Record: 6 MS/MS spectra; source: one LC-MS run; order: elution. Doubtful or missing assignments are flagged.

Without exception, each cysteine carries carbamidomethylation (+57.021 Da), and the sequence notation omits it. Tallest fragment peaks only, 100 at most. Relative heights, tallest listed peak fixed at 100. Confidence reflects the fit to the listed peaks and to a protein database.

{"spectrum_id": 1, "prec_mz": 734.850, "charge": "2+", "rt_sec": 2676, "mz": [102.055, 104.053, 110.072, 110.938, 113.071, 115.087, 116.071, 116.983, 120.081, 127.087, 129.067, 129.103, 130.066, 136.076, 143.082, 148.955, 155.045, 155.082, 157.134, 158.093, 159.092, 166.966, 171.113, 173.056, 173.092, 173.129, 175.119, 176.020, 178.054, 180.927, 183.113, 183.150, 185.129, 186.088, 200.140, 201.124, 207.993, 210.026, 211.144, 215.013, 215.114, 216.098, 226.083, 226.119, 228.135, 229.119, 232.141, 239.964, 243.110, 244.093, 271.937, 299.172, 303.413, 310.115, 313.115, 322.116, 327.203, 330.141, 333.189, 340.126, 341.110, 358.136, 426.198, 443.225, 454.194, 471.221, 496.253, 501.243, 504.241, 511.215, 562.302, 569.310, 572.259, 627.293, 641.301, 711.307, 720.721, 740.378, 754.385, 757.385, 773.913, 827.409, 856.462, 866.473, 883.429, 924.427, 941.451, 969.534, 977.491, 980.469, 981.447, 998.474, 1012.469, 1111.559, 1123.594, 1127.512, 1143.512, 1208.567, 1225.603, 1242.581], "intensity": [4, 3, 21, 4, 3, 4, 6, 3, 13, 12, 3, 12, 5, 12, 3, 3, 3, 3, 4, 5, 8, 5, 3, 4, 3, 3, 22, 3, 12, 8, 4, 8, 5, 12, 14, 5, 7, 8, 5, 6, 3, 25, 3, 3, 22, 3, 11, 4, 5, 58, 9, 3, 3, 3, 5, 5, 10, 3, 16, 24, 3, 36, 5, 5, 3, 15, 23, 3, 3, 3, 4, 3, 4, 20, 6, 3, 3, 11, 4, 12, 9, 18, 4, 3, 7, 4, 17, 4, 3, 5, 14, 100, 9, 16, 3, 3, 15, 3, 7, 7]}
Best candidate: [Formyl]-SGANIGNSLMYTGR
Estimated confidence: 70%
Lower-ranked matches: S[Formyl]GANIGNSLMYTGR, 15%
Source protein: Short chain amide porin (NITINOP_2921, A0A0S4KUZ2)
Observed mass: 1467.685 Da
Matched peaks, taking the likeliest candidate: 998.47 -> y9, 244.09 -> b3, 358.14 -> b4, 216.10 -> a3, 340.13 -> b4-H2O, 496.25 -> y4, 175.12 -> y1, 228.14 -> int. NI, 627.29 -> y5, 827.41 -> y7, 941.45 -> y8, 333.19 -> y3, 1111.56 -> y10, 471.22 -> b5, 200.14 -> int. NI-CO, 981.45 -> y9-NH3, 186.09 -> int. AN, 136.08 -> immonium Y, 232.14 -> y2, 740.38 -> y6, 1225.60 -> y11, 201.12 -> int. SL, 243.11 -> int. GAN, 980.47 -> y9-H2O, 443.23 -> a5, 158.09 -> y1-NH3, 173.06 -> b2, 924.43 -> y8-NH3, 183.11 -> int. SL-H2O, 330.14 -> a4, 711.31 -> b8-H2O, 454.19 -> b5-NH3, 226.08 -> b3-H2O, 104.05 -> immonium M, 215.11 -> y2-NH3, 1208.57 -> y11-NH3, 171.11 -> int. IG, 129.07 -> int. GA, 511.22 -> b6-NH3, 155.05 -> b2-H2O, 341.11 -> b4-NH3, 173.13 -> int. SL-CO, 299.17 -> int. ANI

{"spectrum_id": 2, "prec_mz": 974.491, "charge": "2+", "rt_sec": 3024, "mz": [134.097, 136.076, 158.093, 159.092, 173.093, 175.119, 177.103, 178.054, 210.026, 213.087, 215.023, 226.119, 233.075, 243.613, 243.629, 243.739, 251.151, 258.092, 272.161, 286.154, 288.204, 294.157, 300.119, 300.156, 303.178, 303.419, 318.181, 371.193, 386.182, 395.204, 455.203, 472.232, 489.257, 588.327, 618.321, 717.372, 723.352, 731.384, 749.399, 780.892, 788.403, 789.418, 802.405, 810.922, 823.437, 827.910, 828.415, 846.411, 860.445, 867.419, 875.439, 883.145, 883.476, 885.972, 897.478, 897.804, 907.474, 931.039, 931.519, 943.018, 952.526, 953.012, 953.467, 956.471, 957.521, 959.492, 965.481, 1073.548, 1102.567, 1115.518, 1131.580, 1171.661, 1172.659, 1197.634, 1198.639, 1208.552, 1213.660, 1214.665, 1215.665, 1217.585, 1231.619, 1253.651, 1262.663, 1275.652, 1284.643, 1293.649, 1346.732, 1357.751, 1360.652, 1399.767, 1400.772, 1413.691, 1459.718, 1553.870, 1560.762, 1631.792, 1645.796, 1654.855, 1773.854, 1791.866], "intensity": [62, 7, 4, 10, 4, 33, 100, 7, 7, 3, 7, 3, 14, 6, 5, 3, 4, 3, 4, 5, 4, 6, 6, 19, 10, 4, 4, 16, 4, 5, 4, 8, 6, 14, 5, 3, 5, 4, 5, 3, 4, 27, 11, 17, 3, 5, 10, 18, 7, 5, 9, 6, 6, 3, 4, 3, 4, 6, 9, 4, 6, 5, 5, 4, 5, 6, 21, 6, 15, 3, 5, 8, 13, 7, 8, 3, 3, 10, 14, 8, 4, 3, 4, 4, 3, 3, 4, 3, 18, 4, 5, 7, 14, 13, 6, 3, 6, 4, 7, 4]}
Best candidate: [Formyl]-SALAFGRDQVSAEVWQR
Estimated confidence: 75%
Lower-ranked matches: S[Formyl]ALAFGRDQVSAEVWQR, 10%
Source protein: Putative Efflux transporter, membrane fusion protein (NITINOP_0488, A0A0S4KQK5)
Observed mass: 1946.967 Da
Matched peaks, taking the likeliest candidate: 175.12 -> y1, 965.48 -> precursor-H2O^2, 300.16 -> b3, 1360.65 -> b13, 846.41 -> b8, 371.19 -> b4, 1102.57 -> y9, 1459.72 -> b14, 588.33 -> y4, 159.09 -> immonium W, 303.18 -> y2, 875.44 -> y7, 472.23 -> y3-NH3, 1217.59 -> y10, 1773.85 -> b16, 1413.69 -> y12-NH3, 489.26 -> y3, 1560.76 -> y13-NH3, 1073.55 -> b10, 1645.80 -> b15, 286.15 -> y2-NH3, 731.38 -> b7, 1231.62 -> b12, 272.16 -> a3, 788.40 -> y6, 158.09 -> y1-NH3, 717.37 -> y5, 1631.79 -> y14-NH3

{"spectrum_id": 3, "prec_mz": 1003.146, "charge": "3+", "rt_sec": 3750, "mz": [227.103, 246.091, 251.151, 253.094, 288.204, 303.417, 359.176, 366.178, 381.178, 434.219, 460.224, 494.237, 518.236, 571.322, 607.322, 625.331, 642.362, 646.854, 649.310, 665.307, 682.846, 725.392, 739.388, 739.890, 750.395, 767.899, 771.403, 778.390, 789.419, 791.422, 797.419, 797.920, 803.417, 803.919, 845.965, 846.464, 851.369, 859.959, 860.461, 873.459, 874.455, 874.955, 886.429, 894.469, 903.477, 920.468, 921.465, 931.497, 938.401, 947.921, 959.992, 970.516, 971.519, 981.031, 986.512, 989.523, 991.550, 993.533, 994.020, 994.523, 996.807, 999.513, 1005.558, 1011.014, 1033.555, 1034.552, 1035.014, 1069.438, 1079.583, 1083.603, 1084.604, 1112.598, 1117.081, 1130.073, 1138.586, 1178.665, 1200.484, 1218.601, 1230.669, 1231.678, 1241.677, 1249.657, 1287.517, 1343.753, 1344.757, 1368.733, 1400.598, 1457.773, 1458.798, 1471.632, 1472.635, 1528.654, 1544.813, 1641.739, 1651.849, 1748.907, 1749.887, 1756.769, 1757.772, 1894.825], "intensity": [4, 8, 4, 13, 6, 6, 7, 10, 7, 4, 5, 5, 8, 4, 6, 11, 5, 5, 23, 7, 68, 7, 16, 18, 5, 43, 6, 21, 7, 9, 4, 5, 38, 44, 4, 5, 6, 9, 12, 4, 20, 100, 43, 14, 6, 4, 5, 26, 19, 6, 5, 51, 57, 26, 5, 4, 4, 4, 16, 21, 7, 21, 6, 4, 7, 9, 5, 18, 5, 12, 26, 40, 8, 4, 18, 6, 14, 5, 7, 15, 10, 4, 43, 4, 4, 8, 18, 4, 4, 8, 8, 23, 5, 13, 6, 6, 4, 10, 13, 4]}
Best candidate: RETIAAEDILHDLGAISMMSSDSQAMGR at M+2
Estimated confidence: 99%
Lower-ranked matches: none close
PTMs: none
Share of listed intensity explained: 55%
Backbone bonds with an ion: 18 of 27
Source protein: Urease subunit alpha (ureC, A0A0S4KV95)
Observed mass: 3006.416 Da (M+2 peak)
Matched peaks: 682.85 -> b12^2, 971.52 -> a9, 803.92 -> b15^2+i, 1287.52 -> y12, 767.90 -> b14^2, 886.43 -> b8, 1112.60 -> b10, 803.42 -> b15^2, 1084.60 -> a10, 1528.65 -> y15, 649.31 -> y6, 999.51 -> b9, 938.40 -> y9, 739.89 -> b13^2+i, 1400.60 -> y13, 1069.44 -> y10, 739.39 -> b13^2, 1200.48 -> y11, 894.47 -> b17-H2O^2, 253.09 -> int. HD, 1641.74 -> y16, 1757.77 -> y17+i, 860.46 -> b16^2+i, 625.33 -> b11^2, 1756.77 -> y17, 366.18 -> int. LHD, 859.96 -> b16^2, 1472.64 -> y14+i, 1471.63 -> y14, 996.81 -> precursor-NH3^3, 771.40 -> b7, 903.48 -> b17^2, 851.37 -> y8, 642.36 -> b6, 959.99 -> b18-H2O^2, 251.15 -> int. LH, 1249.66 -> b11, 434.22 -> y4, 571.32 -> b5

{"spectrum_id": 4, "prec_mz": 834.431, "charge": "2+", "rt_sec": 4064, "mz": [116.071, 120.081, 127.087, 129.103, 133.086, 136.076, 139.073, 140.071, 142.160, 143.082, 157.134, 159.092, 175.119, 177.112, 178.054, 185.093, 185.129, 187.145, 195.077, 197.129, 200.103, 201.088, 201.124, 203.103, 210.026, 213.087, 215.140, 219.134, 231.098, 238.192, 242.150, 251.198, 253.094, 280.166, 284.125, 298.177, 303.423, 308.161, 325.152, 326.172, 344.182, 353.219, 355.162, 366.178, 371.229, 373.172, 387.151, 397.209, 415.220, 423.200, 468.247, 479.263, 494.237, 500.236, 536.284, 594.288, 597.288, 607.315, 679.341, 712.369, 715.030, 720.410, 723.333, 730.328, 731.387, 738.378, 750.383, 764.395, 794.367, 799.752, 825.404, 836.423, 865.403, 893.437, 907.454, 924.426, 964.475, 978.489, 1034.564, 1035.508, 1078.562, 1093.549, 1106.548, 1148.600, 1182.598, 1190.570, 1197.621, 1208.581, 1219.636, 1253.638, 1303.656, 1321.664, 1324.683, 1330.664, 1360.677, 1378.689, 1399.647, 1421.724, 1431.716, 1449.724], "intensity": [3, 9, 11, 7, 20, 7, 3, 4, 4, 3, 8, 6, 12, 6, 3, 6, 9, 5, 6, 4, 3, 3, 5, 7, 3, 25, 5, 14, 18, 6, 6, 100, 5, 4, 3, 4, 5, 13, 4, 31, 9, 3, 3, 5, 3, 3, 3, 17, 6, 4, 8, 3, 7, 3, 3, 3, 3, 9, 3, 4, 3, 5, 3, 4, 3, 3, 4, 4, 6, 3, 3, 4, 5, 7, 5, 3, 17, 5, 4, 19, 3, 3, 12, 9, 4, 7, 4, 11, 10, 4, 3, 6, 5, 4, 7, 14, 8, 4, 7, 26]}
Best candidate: ETIAAEDILHDLGAIS
Estimated confidence: 99%
Lower-ranked matches: none close
PTMs: none
Share of listed intensity explained: 36%
Backbone bonds with an ion: 11 of 15
Source protein: Urease subunit alpha (ureC, A0A0S4KV95)
Observed mass: 1666.847 Da
Matched peaks: 326.17 -> b3-H2O, 1449.72 -> b14, 213.09 -> b2-H2O, 231.10 -> b2, 397.21 -> b4-H2O, 219.13 -> y2, 1378.69 -> b13, 1208.58 -> b11, 344.18 -> b3, 468.25 -> b5-H2O, 1360.68 -> b13-H2O, 1431.72 -> b14-H2O, 203.10 -> a2, 1190.57 -> b11-H2O, 242.15 -> int. LGA, 1321.66 -> b12, 415.22 -> b4, 1324.68 -> y13, 366.18 -> int. LHD, 201.12 -> y2-H2O, 712.37 -> y7, 730.33 -> b7, 1421.72 -> a14, 423.20 -> int. HDLG, 1253.64 -> y12, 1182.60 -> y11, 1093.55 -> b10, 479.26 -> int. DILH, 387.15 -> int. AAED, 597.29 -> b6-H2O, 825.40 -> b8-H2O, 1303.66 -> b12-H2O

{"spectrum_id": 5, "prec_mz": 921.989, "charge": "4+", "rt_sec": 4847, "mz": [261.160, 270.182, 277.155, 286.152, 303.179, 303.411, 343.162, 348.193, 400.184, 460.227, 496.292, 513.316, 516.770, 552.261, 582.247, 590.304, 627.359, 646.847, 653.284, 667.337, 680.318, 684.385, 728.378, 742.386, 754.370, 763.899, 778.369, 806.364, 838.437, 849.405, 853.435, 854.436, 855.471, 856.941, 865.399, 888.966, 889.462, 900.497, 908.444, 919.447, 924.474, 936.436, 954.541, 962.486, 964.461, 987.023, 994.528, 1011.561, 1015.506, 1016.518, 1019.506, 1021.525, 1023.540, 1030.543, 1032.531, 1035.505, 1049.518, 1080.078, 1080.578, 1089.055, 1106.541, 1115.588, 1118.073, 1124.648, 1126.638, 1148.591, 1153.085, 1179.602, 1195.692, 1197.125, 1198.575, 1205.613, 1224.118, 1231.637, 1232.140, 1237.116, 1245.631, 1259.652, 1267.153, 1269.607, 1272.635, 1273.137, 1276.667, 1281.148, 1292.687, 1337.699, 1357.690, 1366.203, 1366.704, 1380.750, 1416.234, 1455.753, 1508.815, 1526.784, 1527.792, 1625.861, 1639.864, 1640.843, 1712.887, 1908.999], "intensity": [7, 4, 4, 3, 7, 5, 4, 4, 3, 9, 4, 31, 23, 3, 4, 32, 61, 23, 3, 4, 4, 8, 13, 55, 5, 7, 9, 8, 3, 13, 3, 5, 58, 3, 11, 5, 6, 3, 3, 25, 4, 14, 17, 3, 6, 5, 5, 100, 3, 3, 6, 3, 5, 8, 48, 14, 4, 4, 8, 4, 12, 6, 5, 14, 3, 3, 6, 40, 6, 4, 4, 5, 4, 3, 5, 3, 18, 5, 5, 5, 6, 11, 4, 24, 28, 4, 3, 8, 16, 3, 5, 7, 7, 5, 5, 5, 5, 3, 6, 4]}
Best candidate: unknown
Observed mass: 3683.927 Da

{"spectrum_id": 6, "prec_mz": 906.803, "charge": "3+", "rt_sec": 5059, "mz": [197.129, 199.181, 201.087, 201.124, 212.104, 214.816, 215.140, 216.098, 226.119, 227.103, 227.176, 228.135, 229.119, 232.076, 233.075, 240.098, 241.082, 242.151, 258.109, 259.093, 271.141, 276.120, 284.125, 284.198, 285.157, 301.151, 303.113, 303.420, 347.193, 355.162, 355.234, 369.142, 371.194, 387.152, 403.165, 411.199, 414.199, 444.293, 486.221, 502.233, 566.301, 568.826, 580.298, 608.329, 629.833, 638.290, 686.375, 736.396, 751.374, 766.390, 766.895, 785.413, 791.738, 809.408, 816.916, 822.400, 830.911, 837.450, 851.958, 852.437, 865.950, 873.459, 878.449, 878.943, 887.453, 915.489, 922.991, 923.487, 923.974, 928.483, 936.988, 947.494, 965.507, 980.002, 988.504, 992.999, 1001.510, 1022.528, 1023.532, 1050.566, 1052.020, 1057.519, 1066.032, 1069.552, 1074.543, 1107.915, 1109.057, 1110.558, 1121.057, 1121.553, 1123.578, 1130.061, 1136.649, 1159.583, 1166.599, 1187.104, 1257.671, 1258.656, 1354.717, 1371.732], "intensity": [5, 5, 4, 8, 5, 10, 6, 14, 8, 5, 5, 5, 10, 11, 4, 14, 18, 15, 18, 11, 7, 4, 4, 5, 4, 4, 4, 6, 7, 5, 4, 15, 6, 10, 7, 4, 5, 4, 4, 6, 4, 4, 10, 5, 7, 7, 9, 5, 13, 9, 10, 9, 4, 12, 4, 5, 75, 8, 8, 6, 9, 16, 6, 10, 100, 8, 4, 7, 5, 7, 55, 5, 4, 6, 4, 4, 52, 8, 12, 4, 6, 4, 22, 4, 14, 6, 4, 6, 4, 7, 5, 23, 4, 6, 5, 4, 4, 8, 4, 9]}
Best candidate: [Carbamyl]-IQESHITLGHVLCELVEEQLLGAS
Estimated confidence: 50%
Lower-ranked matches: none close
Observed mass: 2717.387 Da
Matched peaks: 887.45 -> b15^2, 830.91 -> b14^2, 936.99 -> b16^2, 1001.51 -> b17^2, 1130.06 -> b19^2, 1066.03 -> b18^2, 258.11 -> int. QE, 241.08 -> int. EE-H2O, 369.14 -> int. EEQ-H2O, 242.15 -> int. QL, 216.10 -> y3-H2O, 240.10 -> int. QE-H2O, 751.37 -> b6, 259.09 -> int. EE, 766.90 -> b13^2+i, 229.12 -> int. VE, 387.15 -> int. EEQ, 878.94 -> b15-NH3^2, 580.30 -> b10^2, 766.39 -> b13^2, 1371.73 -> b12, 686.38 -> b12^2, 1258.66 -> b11, 1022.53 -> b9, 201.12 -> int. VE-CO, 1121.55 -> b19-NH3^2, 347.19 -> y4, 629.83 -> b11^2, 928.48 -> b16-NH3^2, 638.29 -> b5, 403.17 -> int. LCE, 1159.58 -> b10, 502.23 -> int. VLCE, 371.19 -> int. EQL, 878.45 -> b15-H2O^2, 215.14 -> int. IT, 197.13 -> int. IT-H2O, 227.18 -> int. LL, 822.40 -> b14-NH3^2, 284.20 -> int. LLG, 947.49 -> b8-H2O, 199.18 -> int. LL-CO, 414.20 -> b3, 1057.52 -> b18-NH3^2, 1354.72 -> b12-NH3, 993.00 -> b17-NH3^2, 285.16 -> b2, 1121.06 -> b19-H2O^2, 355.23 -> int. QLL, 486.22 -> int. VEEQ, 965.51 -> b8

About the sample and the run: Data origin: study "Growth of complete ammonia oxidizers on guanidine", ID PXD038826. Sample species: Candidatus Nitrospira inopinata. Proteomics of the comammox bacterium Nitrospira inopinata grown on guanidine or ammonium as sole substrate. The design compares protein expression between the two substrate treatments, with replicate cultures. Enzyme: trypsin. Setup: Q Exactive HF, HCD.